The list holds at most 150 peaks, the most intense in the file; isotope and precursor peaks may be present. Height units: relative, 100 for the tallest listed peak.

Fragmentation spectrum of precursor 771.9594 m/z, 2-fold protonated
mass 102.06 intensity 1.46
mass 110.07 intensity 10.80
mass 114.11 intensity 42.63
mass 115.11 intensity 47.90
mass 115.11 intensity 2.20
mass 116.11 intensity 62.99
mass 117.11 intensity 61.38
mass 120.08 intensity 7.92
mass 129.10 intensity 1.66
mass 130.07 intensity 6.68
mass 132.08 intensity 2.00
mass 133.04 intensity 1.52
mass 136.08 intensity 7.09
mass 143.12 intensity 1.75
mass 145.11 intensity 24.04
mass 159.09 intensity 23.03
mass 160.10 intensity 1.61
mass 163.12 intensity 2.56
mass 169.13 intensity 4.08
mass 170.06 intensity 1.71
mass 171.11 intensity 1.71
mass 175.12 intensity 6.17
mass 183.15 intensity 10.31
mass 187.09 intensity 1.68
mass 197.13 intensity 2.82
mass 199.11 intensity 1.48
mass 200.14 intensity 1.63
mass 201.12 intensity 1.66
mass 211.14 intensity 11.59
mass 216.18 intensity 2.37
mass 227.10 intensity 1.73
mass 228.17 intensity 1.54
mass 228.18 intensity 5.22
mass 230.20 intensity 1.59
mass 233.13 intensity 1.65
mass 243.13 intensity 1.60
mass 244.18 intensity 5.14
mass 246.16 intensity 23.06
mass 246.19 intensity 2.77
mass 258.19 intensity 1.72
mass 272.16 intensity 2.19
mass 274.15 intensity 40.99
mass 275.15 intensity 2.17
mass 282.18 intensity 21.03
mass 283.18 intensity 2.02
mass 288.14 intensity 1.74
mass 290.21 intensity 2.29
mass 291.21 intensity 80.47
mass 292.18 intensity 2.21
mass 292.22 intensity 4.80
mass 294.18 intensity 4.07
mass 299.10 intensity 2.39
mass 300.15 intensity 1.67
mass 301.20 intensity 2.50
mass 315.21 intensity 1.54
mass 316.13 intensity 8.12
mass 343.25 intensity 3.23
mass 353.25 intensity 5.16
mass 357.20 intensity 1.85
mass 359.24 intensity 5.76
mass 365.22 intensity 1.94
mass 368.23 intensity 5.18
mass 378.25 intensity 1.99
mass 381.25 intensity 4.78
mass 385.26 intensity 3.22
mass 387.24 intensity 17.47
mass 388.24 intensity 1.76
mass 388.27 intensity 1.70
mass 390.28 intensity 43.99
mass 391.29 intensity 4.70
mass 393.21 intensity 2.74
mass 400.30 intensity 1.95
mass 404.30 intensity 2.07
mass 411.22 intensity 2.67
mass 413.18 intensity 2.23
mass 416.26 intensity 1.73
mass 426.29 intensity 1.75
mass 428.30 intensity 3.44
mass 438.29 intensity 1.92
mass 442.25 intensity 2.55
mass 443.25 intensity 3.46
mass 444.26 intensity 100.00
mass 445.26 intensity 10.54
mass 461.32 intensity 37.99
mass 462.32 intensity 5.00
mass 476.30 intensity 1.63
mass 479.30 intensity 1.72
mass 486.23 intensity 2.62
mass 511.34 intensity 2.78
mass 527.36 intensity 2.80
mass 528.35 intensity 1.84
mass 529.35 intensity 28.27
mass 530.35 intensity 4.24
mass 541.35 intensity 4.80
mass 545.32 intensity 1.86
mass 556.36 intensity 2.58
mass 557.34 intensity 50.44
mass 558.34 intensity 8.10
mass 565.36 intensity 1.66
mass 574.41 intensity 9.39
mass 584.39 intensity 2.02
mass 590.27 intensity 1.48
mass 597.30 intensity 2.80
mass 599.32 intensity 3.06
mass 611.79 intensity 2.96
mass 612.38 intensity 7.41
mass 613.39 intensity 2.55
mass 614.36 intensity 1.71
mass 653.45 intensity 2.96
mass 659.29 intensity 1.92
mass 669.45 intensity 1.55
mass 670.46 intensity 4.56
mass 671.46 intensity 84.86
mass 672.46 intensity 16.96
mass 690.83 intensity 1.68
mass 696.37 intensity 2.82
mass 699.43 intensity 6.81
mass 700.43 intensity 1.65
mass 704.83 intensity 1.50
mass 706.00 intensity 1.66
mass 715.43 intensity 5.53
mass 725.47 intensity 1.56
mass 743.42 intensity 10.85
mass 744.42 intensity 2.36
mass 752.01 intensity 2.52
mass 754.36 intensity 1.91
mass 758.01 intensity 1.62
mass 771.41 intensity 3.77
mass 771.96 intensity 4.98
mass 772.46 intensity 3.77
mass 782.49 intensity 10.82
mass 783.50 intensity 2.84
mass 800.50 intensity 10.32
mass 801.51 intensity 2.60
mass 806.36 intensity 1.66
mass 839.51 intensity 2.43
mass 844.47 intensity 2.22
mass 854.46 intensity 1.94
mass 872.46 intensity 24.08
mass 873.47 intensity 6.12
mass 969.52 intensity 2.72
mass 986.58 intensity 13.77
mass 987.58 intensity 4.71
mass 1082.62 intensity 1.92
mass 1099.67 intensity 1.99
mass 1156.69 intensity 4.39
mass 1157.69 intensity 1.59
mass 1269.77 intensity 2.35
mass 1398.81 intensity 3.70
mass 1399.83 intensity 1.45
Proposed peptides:
1. [iTRAQ4plex]-ELGIWEPLAVK[iTRAQ4plex] (99%)
Modified residues: an iTRAQ 4-plex tag on the N-terminus and an iTRAQ 4-plex tag on K11
Chemical formula: C68[13C]6H119N15[15N]2O18
Bond coverage: 10 of 10
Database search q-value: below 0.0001
Protein: T-complex protein 1 subunit gamma (Cct3, P80318)
Species: Mus musculus
Precursor neutral mass: 1541.904 Da
Ions assigned:
102.06 immonium E
114.11 tag reporter
115.11 tag reporter
115.11 tag reporter
116.11 tag reporter
117.11 tag reporter
143.12 LG-CO internal
145.11 tag ion
159.09 immonium W
160.10 immonium W iso1
171.11 LG internal
183.15 PL-CO internal
199.11 EP-CO internal
211.14 PL internal
227.10 EP internal
246.16 a1+
274.15 b1+
275.15 b1+ iso1
282.18 PLA internal
283.18 PLA internal iso1
288.14 WE-CO internal
291.21 y1+
292.22 y1+ iso1
316.13 WE internal
357.20 GIW internal
359.24 a2+
381.25 PLAV internal
387.24 b2+
388.24 b2+ iso1
390.28 y2+
391.29 y2+ iso1
411.22 EPLA internal
413.18 WEP internal
416.26 a3+
444.26 b3+
445.26 b3+ iso1
461.32 y3+
462.32 y3+ iso1
486.23 GIWE internal
529.35 a4+
530.35 a4+ iso1
557.34 b4+
558.34 b4+ iso1
574.41 y4+
671.46 y5+
672.46 y5+ iso1
715.43 a5+
743.42 b5+
744.42 b5+ iso1
771.96 prec++
772.46 prec++ iso1
782.49 y6-H2O+
783.50 y6-H2O+ iso1
800.50 y6+
801.51 y6+ iso1
844.47 a6+
854.46 b6-H2O+
872.46 b6+
873.47 b6+ iso1
969.52 b7+
986.58 y7+
987.58 y7+ iso1
1099.67 y8+
1156.69 y9+
1157.69 y9+ iso1
1269.77 y10+

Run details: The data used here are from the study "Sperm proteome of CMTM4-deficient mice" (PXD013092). This one is from Mus musculus. The proteins underwent trypsin digestion. The instrument was Q Exactive.